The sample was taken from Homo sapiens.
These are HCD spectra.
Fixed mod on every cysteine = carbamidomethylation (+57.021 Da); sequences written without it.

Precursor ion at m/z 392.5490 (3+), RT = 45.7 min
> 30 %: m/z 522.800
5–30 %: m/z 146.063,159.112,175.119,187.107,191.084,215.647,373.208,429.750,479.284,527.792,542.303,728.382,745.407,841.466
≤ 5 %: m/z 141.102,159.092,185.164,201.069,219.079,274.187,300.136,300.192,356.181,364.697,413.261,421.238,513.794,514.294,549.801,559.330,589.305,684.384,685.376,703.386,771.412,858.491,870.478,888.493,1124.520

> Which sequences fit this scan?
MSVIWERGVV
Conf.: good, 90%
Also possible: none close

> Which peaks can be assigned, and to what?
159.092: Imm-W, 191.084: a2, 201.069: b2-H2O, 215.647: y4²⁺, 219.079: b2, 364.697: y6-NH3²⁺, 373.208: y6²⁺, 421.238: y7-NH3²⁺, 429.750: y7²⁺, 479.284: y8²⁺, 513.794: y9-H2O²⁺, 522.800: y9²⁺, 542.303: y5-NH3, 559.330: y5, 728.382: y6-NH3, 745.407: y6, 841.466: y7-NH3, 858.491: y7